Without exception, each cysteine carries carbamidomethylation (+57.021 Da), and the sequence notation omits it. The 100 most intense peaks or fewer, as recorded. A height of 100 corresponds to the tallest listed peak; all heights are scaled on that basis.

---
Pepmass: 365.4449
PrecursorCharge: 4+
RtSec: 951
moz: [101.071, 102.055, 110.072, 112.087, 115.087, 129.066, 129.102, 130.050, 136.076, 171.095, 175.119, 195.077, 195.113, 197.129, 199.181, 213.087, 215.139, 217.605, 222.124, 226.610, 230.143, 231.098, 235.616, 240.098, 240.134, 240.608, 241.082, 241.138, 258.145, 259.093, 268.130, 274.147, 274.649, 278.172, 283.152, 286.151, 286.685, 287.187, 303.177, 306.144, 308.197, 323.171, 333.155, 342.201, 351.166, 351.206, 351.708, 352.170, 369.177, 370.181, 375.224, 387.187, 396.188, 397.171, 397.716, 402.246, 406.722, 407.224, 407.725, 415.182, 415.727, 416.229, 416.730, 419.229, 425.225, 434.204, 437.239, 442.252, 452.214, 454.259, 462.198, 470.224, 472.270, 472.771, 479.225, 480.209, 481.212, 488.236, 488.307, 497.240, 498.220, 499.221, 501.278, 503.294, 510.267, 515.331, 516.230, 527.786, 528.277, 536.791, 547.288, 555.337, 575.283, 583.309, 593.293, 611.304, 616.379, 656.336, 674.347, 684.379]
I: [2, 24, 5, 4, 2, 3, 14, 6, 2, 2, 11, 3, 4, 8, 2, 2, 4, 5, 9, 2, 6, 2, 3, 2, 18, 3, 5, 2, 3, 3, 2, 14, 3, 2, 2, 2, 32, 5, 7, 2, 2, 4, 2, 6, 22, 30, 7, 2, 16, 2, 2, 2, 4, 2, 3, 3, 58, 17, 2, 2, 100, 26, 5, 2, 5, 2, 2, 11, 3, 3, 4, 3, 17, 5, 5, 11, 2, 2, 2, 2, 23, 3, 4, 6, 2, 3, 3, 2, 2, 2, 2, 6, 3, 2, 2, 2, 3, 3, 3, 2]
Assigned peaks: 175.119 -> y_1 +R, 303.177 -> y_2 +Q, 230.143 -> y_3(2+) +R, 286.685 -> y_4(2+) +I, 351.206 -> y_5(2+) +E, 415.727 -> y_6(2+) +E, 472.270 -> y_7(2+) +L, 536.791 -> y_8(2+) +E, 258.145 -> b_2 +EK, 387.187 -> b_3 +E, 516.230 -> b_4 +E, 286.151 -> y_2-NH3, 442.252 -> y_3-NH3, 555.337 -> y_4-NH3, 278.172 -> y_4-NH3(2+), 684.379 -> y_5-NH3, 342.201 -> y_5-H2O(2+), 406.722 -> y_6-H2O(2+), 527.786 -> y_8-H2O(2+), 528.277 -> y_8-NH3(2+), 240.134 -> b_2-H2O, 369.177 -> b_3-H2O, 498.220 -> b_4-H2O, 611.304 -> b_5-H2O, 102.055 -> a_1, 488.236 -> a_4, 231.098 -> int. EE-CO, 241.082 -> int. EE-H2O, 259.093 -> int. EE, 101.071 -> immonium Q, 112.087 -> immonium R-NH3, 241.138 -> b_2-H2O+i, 287.187 -> y_4(2+)+i, 351.708 -> y_5(2+)+i, 370.181 -> b_3-H2O+i, 407.224 -> y_6-H2O(2+)+i, 407.725 -> y_6-H2O(2+)+2i, 416.229 -> y_6(2+)+i, 416.730 -> y_6(2+)+2i, 472.771 -> y_7(2+)+i, 499.221 -> b_4-H2O+i
Call: EKEELEEIRQR (confidence 99%)
PTMs: none | Precursor mass error: +2.1 ppm | Matched intensity: 68% | Bonds covered: 9 of 10 | Protein: RNA-binding protein 25 (RBM25, P49756) | Protein's organism: Homo sapiens | Measured neutral mass: 1457.750 Da

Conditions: In terms of species, the sample is from Homo sapiens. Sample details: strain: U2OS; material: cells; method: Q Exactive HF. Proteolysis was carried out with trypsin. Fragmentation was carried out by HCD.